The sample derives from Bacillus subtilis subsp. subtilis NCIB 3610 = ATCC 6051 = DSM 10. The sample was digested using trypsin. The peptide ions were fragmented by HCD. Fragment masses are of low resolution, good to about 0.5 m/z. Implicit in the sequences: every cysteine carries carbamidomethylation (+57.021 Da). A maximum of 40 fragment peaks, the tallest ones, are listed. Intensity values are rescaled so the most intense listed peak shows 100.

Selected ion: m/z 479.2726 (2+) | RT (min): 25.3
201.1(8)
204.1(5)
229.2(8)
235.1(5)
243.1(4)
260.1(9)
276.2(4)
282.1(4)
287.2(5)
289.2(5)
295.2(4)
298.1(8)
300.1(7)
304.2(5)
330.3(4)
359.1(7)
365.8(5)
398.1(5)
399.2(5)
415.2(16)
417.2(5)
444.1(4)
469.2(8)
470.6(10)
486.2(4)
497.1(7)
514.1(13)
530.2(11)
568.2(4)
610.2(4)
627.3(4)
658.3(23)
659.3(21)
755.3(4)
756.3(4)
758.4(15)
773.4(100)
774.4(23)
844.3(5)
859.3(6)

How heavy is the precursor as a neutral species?
956.531 Da, calculated as (m/z − 1.00728) × 2.

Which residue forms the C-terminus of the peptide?
K, lysine.

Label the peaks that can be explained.
y2 +LK: 260.1
y3 +V: 359.1
y6 +GNQ: 658.3
y7 +D: 773.4
b3 +AID: 300.1
y2-NH3: 243.1
y7-H2O: 755.3
y7-NH3: 756.3
b3-H2O: 282.1
y7 iso1: 774.4

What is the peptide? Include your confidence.
AIDGNQVLK
Probability correct: 99%

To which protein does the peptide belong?
ABC transporter ATP-binding protein YtrB (ytrB, O34641), residues 10 to 18.

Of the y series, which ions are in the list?
y2, y3, y6 and y7.